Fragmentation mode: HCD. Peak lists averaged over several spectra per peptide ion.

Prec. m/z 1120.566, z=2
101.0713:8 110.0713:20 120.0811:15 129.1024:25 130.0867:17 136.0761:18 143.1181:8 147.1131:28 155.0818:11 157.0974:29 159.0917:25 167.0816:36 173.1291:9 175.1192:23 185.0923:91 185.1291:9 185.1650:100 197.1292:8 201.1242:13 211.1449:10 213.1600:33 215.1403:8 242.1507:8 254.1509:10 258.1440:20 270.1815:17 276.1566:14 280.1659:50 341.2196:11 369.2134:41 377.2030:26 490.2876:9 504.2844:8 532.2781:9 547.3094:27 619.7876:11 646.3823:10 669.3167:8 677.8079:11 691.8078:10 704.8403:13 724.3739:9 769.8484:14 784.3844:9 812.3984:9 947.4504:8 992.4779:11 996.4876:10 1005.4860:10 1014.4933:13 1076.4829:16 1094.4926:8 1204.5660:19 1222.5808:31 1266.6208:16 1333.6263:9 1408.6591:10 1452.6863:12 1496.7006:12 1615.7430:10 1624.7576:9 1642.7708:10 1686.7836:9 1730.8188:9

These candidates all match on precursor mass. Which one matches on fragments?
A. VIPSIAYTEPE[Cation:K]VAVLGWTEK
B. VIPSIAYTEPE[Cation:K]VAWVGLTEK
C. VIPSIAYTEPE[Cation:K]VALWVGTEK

B
Matched b and y ions by option: 9 for A, 12 for B and 9 for C.

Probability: 99%
Peak annotations: 129.1024 -> y1-H2O, 130.0867 -> y1-NH3, 136.0761 -> immonium Y, 147.1131 -> y1, 159.0917 -> immonium W, 185.1650 -> a2, 213.1600 -> b2, 258.1440 -> y2-H2O, 270.1815 -> int. VGL, 276.1566 -> y2, 369.2134 -> int. PSIA, 377.2030 -> y3, 490.2876 -> y4, 532.2781 -> int. PSIAY, 547.3094 -> y5, 646.3823 -> y6, 1005.4860 -> y18-H2O²⁺, 1014.4933 -> y18²⁺, 1266.6208 -> y11, 1408.6591 -> b13, 1496.7006 -> y13, 1730.8188 -> y15